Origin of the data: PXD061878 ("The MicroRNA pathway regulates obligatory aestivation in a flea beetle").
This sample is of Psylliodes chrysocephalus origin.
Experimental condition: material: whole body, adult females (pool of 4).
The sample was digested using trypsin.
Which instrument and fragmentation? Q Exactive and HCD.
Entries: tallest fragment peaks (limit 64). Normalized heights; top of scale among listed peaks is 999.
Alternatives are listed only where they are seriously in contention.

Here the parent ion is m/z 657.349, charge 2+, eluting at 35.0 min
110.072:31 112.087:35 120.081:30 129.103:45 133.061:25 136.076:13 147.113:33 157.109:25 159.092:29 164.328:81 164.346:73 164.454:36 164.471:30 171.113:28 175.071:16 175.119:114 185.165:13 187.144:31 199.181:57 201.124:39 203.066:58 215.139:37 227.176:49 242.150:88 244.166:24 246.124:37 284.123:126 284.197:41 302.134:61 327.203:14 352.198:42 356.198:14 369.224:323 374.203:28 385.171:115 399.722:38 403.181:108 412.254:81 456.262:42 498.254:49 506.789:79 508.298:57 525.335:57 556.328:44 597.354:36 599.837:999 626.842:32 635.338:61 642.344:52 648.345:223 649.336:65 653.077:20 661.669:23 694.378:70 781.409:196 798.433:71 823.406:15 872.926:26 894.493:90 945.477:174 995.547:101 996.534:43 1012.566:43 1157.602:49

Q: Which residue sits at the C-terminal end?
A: Residue: arginine (R).

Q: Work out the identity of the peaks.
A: 175.119 (y1), 369.224 (y3), 798.433 (y6), 399.722 (y6++), 456.262 (y7++), 1012.566 (y8), 506.789 (y8++), 556.328 (y9++), 599.837 (y10++), 203.066 (b2), 302.134 (b3), 403.181 (b4), 945.477 (b8), 157.109 (y1-H2O), 352.198 (y3-NH3), 508.298 (y4-NH3), 694.378 (y5-NH3), 781.409 (y6-NH3), 894.493 (y7-NH3), 995.547 (y8-NH3), 284.123 (b3-H2O), 385.171 (b4-H2O), 498.254 (b5-H2O), 175.071 (a2), 648.345 (p-H2O++), 187.144 (TL-CO internal), 201.124 (VT internal), 215.139 (TL internal), 112.087 (imm. R-NH3), 159.092 (imm. W)

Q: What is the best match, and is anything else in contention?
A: DSVTLSWRPPR (99%)